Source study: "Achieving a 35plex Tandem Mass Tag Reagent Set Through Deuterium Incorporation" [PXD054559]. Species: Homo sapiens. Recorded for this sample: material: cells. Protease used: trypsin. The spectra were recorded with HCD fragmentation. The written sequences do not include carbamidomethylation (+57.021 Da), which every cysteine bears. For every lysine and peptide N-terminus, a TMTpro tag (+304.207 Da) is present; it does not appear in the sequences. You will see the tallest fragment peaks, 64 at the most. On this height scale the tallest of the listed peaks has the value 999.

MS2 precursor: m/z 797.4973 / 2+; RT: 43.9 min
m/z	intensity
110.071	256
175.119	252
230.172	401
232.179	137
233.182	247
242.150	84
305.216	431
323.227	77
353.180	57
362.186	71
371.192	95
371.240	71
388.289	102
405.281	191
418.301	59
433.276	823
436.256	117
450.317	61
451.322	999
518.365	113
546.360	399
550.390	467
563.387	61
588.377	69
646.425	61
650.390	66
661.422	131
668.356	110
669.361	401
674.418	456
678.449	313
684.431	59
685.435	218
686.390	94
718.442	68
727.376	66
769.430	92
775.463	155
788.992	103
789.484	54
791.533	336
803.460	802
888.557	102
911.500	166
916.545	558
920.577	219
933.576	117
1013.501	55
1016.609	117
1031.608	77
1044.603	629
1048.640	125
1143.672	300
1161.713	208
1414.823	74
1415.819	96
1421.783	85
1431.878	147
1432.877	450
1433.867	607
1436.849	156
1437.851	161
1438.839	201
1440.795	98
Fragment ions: {"242.15": "int(LQ)", "305.22": "intact tag", "353.18": "int(LQE-H2O)", "371.19": "int(LQE)", "405.28": "a1", "433.28": "b1", "451.32": "y1", "518.37": "a2", "546.36": "b2", "550.39": "y2", "646.43": "a3", "661.42": "y3-NH3", "674.42": "b3", "678.45": "y3", "775.46": "a4", "791.53": "y4", "803.46": "b4", "916.55": "b5", "920.58": "y5", "1016.61": "a6", "1031.61": "y6-NH3", "1044.60": "b6", "1048.64": "y6", "1143.67": "b7", "1161.71": "y7"}
Top hit: QLQELQVK
Assignment confidence: confident
Chemical formula: C59[13C]14H126N14[15N]4O20
Monoisotopic mass: 1592.9747 Da
Matched intensity: 58%
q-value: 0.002
Protein: Myosin-9 (MYH9, P35579)
Location: 1253-1260
Neutral mass: 1592.980 Da
Termini: one end was not made by the enzyme
Stretches of unproven order: none